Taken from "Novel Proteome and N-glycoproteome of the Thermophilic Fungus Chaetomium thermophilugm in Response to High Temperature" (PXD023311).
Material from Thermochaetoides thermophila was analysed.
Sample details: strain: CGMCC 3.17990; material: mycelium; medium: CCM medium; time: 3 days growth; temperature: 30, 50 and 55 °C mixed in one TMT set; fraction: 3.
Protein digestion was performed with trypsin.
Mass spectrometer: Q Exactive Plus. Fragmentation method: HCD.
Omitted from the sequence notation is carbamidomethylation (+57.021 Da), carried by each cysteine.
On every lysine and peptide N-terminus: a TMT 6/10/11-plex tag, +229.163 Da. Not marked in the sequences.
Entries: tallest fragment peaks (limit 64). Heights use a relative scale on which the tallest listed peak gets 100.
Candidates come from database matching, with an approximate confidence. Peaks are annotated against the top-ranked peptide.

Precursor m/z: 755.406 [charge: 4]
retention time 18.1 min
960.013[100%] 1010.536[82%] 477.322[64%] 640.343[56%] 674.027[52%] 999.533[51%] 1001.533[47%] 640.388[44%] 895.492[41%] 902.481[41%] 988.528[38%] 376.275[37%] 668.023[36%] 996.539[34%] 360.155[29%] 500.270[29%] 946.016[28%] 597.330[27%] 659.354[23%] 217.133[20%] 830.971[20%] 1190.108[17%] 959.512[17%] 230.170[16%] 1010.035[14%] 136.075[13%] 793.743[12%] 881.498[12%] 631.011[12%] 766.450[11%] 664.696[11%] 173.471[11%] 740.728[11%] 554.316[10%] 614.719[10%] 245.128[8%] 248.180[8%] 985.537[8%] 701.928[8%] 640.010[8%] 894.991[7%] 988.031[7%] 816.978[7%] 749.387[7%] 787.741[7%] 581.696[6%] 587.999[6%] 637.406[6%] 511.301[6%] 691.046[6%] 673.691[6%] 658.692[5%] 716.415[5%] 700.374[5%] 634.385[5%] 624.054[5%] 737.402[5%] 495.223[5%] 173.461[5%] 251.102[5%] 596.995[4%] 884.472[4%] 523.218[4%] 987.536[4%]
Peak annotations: 376.275 -> y1+ +K; 477.322 -> y2+ +T; 640.388 -> y3+ +Y; 902.481 -> y5+ +FD; 999.533 -> y6+ +P; 500.270 -> y6++; 637.406 -> b5++; 701.928 -> b6++ +E; 766.450 -> b7++ +E; 511.301 -> b7+++; 830.971 -> b8++ +E; 554.316 -> b8+++; 895.492 -> b9++ +E; 597.330 -> b9+++; 960.013 -> b10++ +E; 640.343 -> b10+++; 1010.536 -> b11++ +T; 674.027 -> b11+++; 1190.108 -> b14++ +PFD; 793.743 -> b14+++; 737.402 -> y4-H2O+; 884.472 -> y5-H2O+; 1001.533 -> b11-H2O++; 217.133 -> int. PF-CO; 245.128 -> int. PF; 360.155 -> int. PFD; 523.218 -> int. PFDY; 136.075 -> imm(Y); 230.170 -> cleaved tag
Match: AKKEEEEEEETPFDYTK
Confidence in the match: 99%
Other possibilities: n/a
Elemental formula: C123[13C]16H216N24[15N]4O45
Calculated mass: 3017.5893 Da
Matched intensity: 69%
Precursor neutral mass: 3017.595 Da
Order taken from the database: A1-E5, F13-D14